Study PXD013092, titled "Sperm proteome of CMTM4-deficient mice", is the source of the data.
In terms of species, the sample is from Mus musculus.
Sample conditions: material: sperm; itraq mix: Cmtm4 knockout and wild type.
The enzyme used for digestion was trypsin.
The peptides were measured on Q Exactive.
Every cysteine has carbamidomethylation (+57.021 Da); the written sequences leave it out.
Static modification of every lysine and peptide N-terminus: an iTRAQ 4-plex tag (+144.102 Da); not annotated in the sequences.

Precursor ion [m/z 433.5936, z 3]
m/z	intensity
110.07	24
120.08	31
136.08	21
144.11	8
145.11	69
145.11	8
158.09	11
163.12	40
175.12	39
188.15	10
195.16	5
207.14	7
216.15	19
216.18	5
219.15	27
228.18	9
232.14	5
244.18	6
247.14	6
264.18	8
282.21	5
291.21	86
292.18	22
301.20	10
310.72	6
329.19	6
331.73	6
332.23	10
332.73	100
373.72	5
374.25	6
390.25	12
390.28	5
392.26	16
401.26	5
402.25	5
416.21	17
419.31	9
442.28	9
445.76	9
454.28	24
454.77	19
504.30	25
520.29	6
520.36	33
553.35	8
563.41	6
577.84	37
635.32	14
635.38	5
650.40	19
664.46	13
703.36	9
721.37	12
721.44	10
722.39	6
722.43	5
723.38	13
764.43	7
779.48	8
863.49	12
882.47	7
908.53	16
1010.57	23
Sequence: FVEDTKK
Assignment confidence: 99%
Molecular formula: C51[13C]9H99N12[15N]3O16 | Intensity explained: 43% | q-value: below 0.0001 | Source protein: Carbonyl reductase [NADPH] 1 (Cbr1, P48758) | Organism: Mus musculus | Order not shown by the fragments: none
Fragment annotation: 120.08: immonium F; 145.11: whole tag; 264.18: a1; 282.21: y2²⁺; 291.21: y1; 292.18: b1; 332.73: y3²⁺; 390.25: y4²⁺; 445.76: y5-H2O²⁺; 454.77: y5²⁺; 504.30: y6²⁺; 520.29: b3; 563.41: y2; 635.32: b4; 664.46: y3; 779.48: y4; 908.53: y5